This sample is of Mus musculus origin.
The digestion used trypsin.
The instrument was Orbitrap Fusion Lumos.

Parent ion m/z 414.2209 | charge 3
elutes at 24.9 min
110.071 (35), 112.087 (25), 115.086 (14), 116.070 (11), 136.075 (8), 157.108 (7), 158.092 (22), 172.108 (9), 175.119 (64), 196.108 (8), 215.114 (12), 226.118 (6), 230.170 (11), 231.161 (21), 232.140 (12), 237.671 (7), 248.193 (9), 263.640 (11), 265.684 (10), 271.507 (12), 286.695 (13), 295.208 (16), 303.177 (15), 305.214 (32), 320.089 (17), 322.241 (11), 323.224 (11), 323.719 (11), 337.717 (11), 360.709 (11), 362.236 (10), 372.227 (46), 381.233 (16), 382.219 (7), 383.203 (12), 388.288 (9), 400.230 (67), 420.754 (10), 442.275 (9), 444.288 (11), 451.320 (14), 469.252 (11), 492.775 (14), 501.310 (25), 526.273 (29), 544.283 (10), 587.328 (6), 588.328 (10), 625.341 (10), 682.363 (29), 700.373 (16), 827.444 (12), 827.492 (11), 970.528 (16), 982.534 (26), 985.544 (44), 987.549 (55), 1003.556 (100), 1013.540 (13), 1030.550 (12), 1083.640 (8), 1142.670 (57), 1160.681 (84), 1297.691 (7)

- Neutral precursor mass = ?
  (m/z − 1.00728) × 3 = 1239.641 Da.

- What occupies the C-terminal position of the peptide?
  R, that is, arginine.

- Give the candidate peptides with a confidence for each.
  1) [TMTpro]-RGVGS[Phospho]PAGR	99%

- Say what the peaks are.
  [(112.087, "immonium R-NH3"), (157.108, "y1-H2O+"), (158.092, "y1-NH3+"), (175.119, "y1+"), (215.114, "y2-NH3+"), (226.118, "int(PAG)"), (231.161, "b1++"), (232.140, "y2+"), (263.640, "y6-H3PO4++"), (303.177, "y3+"), (305.214, "tag ion"), (337.717, "b4++"), (372.227, "b5-H3PO4++"), (382.219, "y4-H2O+"), (383.203, "y4-NH3+"), (400.230, "y4+"), (420.754, "b6-H3PO4++"), (469.252, "y5-H3PO4+"), (501.310, "b2-NH3+"), (526.273, "y6-H3PO4+"), (625.341, "y7-H3PO4+"), (682.363, "y8-H3PO4+")]

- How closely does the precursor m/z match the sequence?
  Theoretical m/z 414.2209; mass error -0.1 ppm.

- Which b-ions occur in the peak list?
  b1 and b4.